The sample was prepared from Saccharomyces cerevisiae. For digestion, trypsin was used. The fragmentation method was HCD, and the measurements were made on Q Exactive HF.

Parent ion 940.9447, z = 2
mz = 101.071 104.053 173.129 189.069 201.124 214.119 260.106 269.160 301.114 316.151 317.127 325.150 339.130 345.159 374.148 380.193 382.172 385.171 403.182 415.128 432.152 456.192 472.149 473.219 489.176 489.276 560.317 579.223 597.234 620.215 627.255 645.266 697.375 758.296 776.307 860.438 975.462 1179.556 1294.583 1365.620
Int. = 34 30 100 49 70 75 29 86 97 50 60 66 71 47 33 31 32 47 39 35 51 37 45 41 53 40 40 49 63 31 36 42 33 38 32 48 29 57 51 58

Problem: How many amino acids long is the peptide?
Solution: It contains 17 residues.

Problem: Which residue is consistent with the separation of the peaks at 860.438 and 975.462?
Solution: For a gap of 115.024, the match is aspartate (D), with residue mass 115.027.

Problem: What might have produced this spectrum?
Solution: SIDSLADGFDYHASINR [confident]

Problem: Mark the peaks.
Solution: {"173.129": "a2", "201.124": "b2", "1365.620": "y12", "1179.556": "y10", "1294.583": "y11", "316.151": "b3", "860.438": "y7", "385.171": "b4-H2O", "560.317": "y5", "489.276": "y4", "403.182": "b4", "697.375": "y6", "975.462": "y8"}